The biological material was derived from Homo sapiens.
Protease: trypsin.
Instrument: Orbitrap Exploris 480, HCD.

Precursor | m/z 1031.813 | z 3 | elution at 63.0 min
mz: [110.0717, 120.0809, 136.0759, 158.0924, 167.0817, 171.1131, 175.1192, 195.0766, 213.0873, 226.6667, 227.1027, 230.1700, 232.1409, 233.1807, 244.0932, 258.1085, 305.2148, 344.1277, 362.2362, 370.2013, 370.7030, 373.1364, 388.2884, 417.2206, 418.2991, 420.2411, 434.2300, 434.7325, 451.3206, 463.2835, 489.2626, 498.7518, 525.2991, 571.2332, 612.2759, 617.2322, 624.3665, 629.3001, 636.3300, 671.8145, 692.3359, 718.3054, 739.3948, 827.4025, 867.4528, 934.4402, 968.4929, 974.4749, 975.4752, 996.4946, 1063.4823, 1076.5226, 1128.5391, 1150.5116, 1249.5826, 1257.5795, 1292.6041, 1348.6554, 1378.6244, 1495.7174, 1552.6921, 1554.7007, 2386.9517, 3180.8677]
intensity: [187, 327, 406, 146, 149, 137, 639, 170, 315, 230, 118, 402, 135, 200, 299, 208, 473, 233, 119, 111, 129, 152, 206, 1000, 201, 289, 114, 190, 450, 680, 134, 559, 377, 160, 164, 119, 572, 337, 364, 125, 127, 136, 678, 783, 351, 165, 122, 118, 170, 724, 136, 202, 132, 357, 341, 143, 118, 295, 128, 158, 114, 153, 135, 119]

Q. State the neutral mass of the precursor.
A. The value is 3092.417 Da, the product of (m/z − 1.00728) and 3.

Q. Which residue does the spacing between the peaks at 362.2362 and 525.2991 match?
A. A residue mass of 163.0633, that of tyrosine (Y), matches the observed gap of 163.0629.

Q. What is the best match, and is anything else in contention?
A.
* [TMTpro]-GYVDQEMETALSSSSETFPTPDGQGR, probability 99%

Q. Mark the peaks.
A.
ion	m/z
immonium F	120.0809
immonium Y	136.0759
y1-NH3	158.0924
y1	175.1192
PD internal	213.0873
y2	232.1409
DQ internal	244.0932
QE internal	258.1085
intact tag	305.2148
b1	362.2362
DQE internal	373.1364
y4	417.2206
b2	525.2991
y6-NH3	612.2759
b3	624.3665
y6	629.3001
b4	739.3948
y8	827.4025
b5	867.4528
y9	974.4749
b6	996.4946
y13	1378.6244
y15	1552.6921